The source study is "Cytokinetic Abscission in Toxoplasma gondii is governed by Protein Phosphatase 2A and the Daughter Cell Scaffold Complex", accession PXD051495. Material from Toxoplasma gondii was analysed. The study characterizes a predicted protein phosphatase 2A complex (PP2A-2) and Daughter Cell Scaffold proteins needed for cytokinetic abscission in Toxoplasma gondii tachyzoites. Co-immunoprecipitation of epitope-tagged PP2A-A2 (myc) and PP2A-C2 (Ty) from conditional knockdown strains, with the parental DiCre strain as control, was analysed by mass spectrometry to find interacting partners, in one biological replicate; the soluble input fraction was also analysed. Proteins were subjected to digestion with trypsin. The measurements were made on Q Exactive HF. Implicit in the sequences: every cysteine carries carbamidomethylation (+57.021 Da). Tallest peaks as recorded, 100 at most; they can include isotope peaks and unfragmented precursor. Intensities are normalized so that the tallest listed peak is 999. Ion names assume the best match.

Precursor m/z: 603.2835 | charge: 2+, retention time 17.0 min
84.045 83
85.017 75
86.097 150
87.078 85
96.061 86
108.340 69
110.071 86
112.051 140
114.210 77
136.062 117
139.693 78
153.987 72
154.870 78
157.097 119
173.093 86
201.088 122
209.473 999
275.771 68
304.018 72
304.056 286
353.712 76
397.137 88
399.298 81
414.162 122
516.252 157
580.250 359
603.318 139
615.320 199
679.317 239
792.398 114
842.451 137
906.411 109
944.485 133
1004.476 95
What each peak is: 580.250 [y(5)], 679.317 [y(6)], 792.398 [y(7)], 414.162 [b(4)], 516.252 [y(5)-64], 615.320 [y(6)-64], 842.451 [y(8)-64], 397.137 [b(4)-17], 157.097 [a(2)], 86.097 [imm(L/I)]
Proposed sequence: SPDNLVSGM[+15.9949]NR - very likely
Modifications: oxidation on M9; Calculated monoisotopic mass: 1204.5506 Da; Error: +1.5 ppm; Matched intensity: 34%; Bond coverage: 3 of 10; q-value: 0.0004; Protein: ATP-binding cassette sub-family E member 1, putative (TGME49_216790, A0A125YMA1); Neutral mass: 1204.552 Da; Residues whose order the peaks leave open: S1-N4, S7-R11